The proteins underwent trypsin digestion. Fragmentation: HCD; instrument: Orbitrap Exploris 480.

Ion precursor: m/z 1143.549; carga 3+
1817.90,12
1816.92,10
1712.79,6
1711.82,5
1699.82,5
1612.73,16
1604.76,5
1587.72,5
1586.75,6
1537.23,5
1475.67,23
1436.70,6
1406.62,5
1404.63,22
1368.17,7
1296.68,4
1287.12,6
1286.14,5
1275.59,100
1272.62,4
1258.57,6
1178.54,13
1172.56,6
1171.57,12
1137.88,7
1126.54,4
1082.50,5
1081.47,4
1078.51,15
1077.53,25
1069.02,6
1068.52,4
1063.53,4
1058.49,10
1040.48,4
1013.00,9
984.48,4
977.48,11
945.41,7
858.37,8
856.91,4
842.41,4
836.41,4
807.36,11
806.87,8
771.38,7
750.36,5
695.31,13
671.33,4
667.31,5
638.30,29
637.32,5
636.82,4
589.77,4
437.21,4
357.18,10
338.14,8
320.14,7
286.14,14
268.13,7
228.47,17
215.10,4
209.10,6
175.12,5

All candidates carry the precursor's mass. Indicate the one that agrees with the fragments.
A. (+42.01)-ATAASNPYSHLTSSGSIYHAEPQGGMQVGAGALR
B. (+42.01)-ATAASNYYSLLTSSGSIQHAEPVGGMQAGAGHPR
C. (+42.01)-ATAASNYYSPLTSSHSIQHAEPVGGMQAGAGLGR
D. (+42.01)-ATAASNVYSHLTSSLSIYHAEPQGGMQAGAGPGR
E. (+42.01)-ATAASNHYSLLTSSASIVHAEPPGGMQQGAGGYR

(+42.01)-ATAASNHYSLLTSSASIVHAEPPGGMQQGAGGYR, choice E. For the b and y ions, the match counts are 4 for A, 5 for B, 5 for C, 4 for D and 27 for E.

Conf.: 99%
Interpreted peaks:
y1+: 175.12
y8+: 836.41
y12+: 1178.54
y12++: 589.77
y13+: 1275.59
y13++: 638.30
y14+: 1404.63
y15+: 1475.67
y16+: 1612.73
y16++: 806.87
y17+: 1711.82
y26++: 1286.14
b2+: 215.10
b3+: 286.14
b4+: 357.18
b7+: 695.31
b8+: 858.37
b9+: 945.41
b10+: 1058.49
b11+: 1171.57
b12+: 1272.62
b12++: 636.82
b16+: 1604.76
b18+: 1816.92
b19++: 977.48
b20++: 1013.00
b21++: 1077.53
y13-NH3+: 1258.57
b3-H2O+: 268.13
b10-H2O+: 1040.48
b13-H2O++: 671.33
b15-H2O++: 750.36
b16-H2O+: 1586.75
b16-NH3+: 1587.72
b17-H2O+: 1699.82
b21-H2O++: 1068.52
b21-NH3++: 1069.02
b32-H2O++: 1537.23
p-NH3+++: 1137.88
internal HA: 209.10
internal HAE-H2O: 320.14
internal HAE: 338.14
internal VHAE: 437.21
b12++ iso1: 637.32
y16++ iso1: 807.36